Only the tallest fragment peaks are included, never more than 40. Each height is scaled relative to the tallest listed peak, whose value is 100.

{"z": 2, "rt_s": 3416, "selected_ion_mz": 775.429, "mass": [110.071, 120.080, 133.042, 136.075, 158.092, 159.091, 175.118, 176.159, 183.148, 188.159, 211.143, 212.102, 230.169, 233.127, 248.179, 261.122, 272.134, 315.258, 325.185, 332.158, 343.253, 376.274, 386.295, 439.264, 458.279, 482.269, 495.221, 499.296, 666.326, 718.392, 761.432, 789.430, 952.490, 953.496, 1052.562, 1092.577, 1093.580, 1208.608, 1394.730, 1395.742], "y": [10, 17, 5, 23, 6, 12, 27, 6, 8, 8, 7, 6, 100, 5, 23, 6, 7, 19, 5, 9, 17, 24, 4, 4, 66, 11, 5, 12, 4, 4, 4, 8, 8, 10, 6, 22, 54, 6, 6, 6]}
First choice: (tmt)-LDPYAYVPLNR, probability 99%
Mods: a TMT 6/10/11-plex tag on the N-terminus
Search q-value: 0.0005
Protein match: RRP12-like protein (Rrp12, Q6P5B0)
Residues: 1245-1255
Protein's organism: Mus musculus
Precursor neutral mass: 1548.843 Da
Residues the ladder does not order: P3-Y4, P8-N10
Identified fragments:
imm(Y) 136.075
y1-NH3+ 158.092
y1+ 175.118
cleaved tag 230.169
y2-NH3+ 272.134
a1+ 315.258
int. PLN 325.185
int. PYA 332.158
b1+ 343.253
b2+ 458.279
y4-NH3+ 482.269
int. PYAY 495.221
y4+ 499.296
b4+ 718.392
y6+ 761.432
b5+ 789.430
b6+ 952.490
y9+ 1092.577

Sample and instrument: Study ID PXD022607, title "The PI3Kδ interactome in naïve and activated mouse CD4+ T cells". Derived from Mus musculus. Experimental condition: material: CD4+ T cell blasts; extract: streptavidin affinity purification; mixed: p110δ-AviTag vs control pull-down, unstimulated vs TCR-stimulated. Protease used: trypsin. Run on Q Exactive Plus, fragmented with HCD.